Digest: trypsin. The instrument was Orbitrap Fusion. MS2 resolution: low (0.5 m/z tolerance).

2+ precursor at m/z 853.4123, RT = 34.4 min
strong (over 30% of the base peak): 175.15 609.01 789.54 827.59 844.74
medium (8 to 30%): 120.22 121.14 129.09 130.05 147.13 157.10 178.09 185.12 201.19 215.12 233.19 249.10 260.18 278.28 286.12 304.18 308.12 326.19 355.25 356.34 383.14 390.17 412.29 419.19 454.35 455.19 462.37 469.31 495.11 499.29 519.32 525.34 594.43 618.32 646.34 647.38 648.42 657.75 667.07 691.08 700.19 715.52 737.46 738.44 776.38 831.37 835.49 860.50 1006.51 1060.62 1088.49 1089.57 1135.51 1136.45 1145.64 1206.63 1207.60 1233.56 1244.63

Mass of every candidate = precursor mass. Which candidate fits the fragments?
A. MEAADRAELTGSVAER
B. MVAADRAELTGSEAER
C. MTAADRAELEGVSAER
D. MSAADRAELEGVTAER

C. How many b and y ions match? 6 for A, 7 for B, 14 for C and 2 for D.

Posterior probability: 0.99
Peak annotations:
y1: 175.15
y6: 618.32
y8: 860.50
y10: 1060.62
y11^2+: 609.01
y14^2+: 737.46
b2: 233.19
b6: 646.34
b10: 1088.49
b11: 1145.64
b12: 1244.63
y1-H2O: 157.10
b2-H2O: 215.12
b3-H2O: 286.12
b3 or y2: 304.18
y4 or a5: 462.37
prec-H2O^2+: 844.74
b10 iso1: 1089.57